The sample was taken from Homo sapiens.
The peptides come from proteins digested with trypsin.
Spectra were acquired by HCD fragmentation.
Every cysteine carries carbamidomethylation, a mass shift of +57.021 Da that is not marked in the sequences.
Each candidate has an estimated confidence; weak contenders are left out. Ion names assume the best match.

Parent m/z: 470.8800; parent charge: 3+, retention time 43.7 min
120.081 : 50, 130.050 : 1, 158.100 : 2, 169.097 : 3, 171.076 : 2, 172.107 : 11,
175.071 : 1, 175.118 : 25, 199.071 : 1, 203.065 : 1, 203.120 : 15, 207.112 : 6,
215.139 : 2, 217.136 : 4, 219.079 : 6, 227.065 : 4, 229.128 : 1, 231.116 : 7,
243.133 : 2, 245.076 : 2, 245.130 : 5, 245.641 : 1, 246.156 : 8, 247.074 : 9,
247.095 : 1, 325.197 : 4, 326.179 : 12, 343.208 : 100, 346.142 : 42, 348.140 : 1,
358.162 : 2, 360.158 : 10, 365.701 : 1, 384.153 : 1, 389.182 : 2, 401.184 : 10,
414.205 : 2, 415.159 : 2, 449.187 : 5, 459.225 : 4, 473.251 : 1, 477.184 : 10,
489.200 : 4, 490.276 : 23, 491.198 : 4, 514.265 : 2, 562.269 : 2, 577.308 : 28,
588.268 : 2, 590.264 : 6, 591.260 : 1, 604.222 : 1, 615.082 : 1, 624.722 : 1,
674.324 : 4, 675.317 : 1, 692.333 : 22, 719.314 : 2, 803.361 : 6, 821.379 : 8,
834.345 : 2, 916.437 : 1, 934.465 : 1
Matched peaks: 175.118 is y1, 246.156 is y2, 343.208 is y3, 172.107 is y3++, 490.276 is y4, 245.641 is y4++, 577.308 is y5, 692.333 is y6, 821.379 is y7, 934.465 is y8, 231.116 is b2, 346.142 is b3, 477.184 is b4, 590.264 is b5, 719.314 is b6, 834.345 is b7, 229.128 is y2-NH3, 325.197 is y3-H2O, 326.179 is y3-NH3, 473.251 is y4-NH3, 674.324 is y6-H2O, 803.361 is y7-H2O, 459.225 is y8-NH3++, 203.120 is a2, 449.187 is a4, 562.269 is a5, 169.097 is int(PA), 175.071 is int(DS-CO), 203.065 is int(DS), 215.139 is int(LQ[Deamidated]-CO), 217.136 is int(ML-CO), 219.079 is int(DM-CO), 243.133 is int(LQ[Deamidated]), 245.076 is int(Q[Deamidated]D), 245.130 is int(ML), 247.074 is int(DM), 358.162 is int(LQ[Deamidated]D), 360.158 is int(DML), 489.200 is int(DMLQ[Deamidated]), 120.081 is immonium F
Putative IDs:
#1 MVDMLQ[Deamidated]DSFPAR - 90%
PTMs: deamidation on Q6
Formula: C60H95N15O20S2
Theoretical neutral mass: 1409.6319 Da
Precursor error: -9.7 ppm
Matched intensity: 90%
Protein match: Retinaldehyde-binding protein 1 (RLBP1, P12271)
Observed mass: 1409.618 Da
Stretches of unproven order: M1-V2